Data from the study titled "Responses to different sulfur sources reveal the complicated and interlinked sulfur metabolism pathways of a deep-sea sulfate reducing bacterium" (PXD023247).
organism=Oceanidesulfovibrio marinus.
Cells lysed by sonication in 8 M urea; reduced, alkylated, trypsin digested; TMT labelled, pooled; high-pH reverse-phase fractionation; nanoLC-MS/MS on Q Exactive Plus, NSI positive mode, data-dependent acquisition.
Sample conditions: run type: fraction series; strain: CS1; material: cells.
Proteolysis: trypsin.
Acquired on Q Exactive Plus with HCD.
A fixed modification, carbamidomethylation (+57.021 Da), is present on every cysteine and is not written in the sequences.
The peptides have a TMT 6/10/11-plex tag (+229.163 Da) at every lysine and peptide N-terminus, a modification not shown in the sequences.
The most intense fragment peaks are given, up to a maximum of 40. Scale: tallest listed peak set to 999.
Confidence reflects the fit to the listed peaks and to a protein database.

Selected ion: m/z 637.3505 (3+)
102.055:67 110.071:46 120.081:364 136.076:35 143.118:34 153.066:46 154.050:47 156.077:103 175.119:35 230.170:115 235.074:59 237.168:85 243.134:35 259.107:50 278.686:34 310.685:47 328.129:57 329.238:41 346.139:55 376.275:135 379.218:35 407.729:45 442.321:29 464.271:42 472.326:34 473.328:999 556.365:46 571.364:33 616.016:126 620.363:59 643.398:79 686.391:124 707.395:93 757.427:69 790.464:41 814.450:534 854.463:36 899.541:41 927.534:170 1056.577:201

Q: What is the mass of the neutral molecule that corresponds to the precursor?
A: Neutral mass: 1909.030 Da; formula: (m/z − 1.00728) × 3.

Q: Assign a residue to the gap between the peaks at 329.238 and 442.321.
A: The residue mass of leucine or isoleucine (L/I) is 113.084, which matches the gap of 113.083.

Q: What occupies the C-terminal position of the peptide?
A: K, that is, lysine.

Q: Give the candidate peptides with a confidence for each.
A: VLEDAGIEFSM[+15.9949]PK
Confidence in the match: secure, 99%
Not ruled out: n/a

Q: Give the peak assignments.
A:
473.328	y2
814.450	b6
120.081	Imm-F
1056.577	b8
927.534	b7
376.275	y1
616.016	precursor-CH4SO+++
686.391	b4
230.170	intact tag
707.395	y4
237.168	y2++
643.398	y4-CH4SO
757.427	b5
102.055	Imm-E
620.363	y3
235.074	internal SM[+15.9949]
310.685	y3++
556.365	y3-CH4SO
329.238	b1
899.541	a7
790.464	y5-CH4SO
854.463	y5
243.134	internal LE
278.686	y3-CH4SO++
571.364	b3
442.321	b2

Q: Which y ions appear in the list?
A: y1, y2, y3, y4 and y5.

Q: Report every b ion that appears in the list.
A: b1, b2, b3, b4, b5, b6, b7 and b8.

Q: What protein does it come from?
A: Aminotransferase (E8L03_08315, A0ABX6NFX2), residues 318 to 330 (other genes whose proteins hold it: 1).

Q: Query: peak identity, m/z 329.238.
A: Identity of m/z 329.238: b1 - the first residue (V), charge 1+.